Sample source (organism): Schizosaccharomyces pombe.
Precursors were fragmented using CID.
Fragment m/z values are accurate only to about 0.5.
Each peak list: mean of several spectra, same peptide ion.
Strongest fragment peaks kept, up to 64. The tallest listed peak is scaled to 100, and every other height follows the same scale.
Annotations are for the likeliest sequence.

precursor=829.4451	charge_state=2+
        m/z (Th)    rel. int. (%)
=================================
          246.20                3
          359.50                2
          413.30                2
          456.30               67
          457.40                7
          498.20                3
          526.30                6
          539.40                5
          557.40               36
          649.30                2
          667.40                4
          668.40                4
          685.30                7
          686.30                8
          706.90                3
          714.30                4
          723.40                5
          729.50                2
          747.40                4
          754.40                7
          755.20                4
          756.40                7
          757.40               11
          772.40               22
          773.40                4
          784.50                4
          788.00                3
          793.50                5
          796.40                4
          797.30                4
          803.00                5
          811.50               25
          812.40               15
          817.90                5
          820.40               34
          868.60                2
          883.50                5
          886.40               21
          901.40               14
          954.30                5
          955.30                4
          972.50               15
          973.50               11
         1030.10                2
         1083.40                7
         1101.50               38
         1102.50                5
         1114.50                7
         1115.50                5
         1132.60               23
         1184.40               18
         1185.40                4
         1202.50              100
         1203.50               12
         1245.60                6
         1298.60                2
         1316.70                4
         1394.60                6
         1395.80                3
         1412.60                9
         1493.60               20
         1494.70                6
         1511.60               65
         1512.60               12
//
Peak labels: 246.20 is y_2, 413.30 is b_4, 456.30 is y_4, 457.40 is y_4 13C, 498.20 is a_5, 526.30 is b_5, 539.40 is y_5-H2O, 557.40 is y_5, 667.40 is y_6-H2O, 685.30 is y_6, 686.30 is b_6, 723.40 is y_13^2+, 754.40 is y_7-H2O, 757.40 is b_7, 772.40 is y_7, 773.40 is y_7 13C, 820.40 is p-H2O^2+, 883.50 is y_8-H2O, 886.40 is b_8, 901.40 is y_8, 972.50 is y_9, 1083.40 is b_10-H2O, 1101.50 is b_10, 1102.50 is b_10 13C, 1114.50 is y_10-H2O, 1132.60 is y_10, 1184.40 is b_11-H2O, 1185.40 is b_11-H2O 13C, 1202.50 is b_11, 1203.50 is b_11 13C, 1245.60 is y_11, 1298.60 is y_12-H2O, 1316.70 is y_12, 1394.60 is b_13-H2O, 1412.60 is b_13, 1493.60 is b_14-H2O, 1511.60 is b_14, 1512.60 is b_14 13C
Match: LVEALC[Carbamidomethyl]AESQTPLVK
Confidence: confident, 99%
Alternatives: n/a
Modifications: carbamidomethylation on C6; Calculated mass: 1656.8757 Da; Explained intensity: 82%; Cleavages seen: 12 of 14; Order taken from the database: L1-V2, P12-L13